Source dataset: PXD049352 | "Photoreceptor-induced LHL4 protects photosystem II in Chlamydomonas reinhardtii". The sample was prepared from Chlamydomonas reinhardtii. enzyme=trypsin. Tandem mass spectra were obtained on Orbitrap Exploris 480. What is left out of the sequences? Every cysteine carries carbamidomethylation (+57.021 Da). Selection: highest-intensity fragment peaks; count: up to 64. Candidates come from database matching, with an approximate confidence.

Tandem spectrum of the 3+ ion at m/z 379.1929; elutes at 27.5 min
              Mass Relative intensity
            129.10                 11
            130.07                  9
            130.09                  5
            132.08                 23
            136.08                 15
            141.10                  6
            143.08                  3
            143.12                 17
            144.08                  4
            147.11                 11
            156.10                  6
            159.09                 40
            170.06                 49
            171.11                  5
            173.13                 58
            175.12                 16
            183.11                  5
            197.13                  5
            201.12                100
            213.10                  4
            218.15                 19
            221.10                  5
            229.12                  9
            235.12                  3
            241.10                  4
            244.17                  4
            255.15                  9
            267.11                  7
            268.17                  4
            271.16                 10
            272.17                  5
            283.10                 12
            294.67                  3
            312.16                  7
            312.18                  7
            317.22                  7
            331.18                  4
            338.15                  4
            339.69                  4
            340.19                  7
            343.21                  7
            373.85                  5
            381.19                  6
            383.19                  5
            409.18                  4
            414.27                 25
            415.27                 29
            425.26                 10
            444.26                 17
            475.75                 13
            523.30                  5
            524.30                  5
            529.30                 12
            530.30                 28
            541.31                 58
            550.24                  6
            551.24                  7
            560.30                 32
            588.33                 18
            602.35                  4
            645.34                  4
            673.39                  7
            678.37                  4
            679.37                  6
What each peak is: 541.31 is y5; 159.09 is Imm-W; 444.26 is y4; 175.12 is y1; 271.16 is y5 2+; 255.15 is y2-NH3; 343.21 is y3; 523.30 is y5-H2O; 272.17 is y2; 678.37 is y6; 338.15 is int. AEH; 409.18 is int. AAEH; 339.69 is y6 2+
ID: WAAEHPTAPR
Chance of being right: 99%
Chemical formula: C51H74N16O14
Calculated monoisotopic mass: 1134.5570 Da
Precursor mass error: -0.1 ppm
Matched intensity: 22%
Cleavages seen: 6 of 9
Protein: Cytochrome c oxidase subunit (COX90, Q8LK22)
Position in protein: 9-18
Observed mass: 1134.557 Da
Order not fixed by the main ion series: W1-E4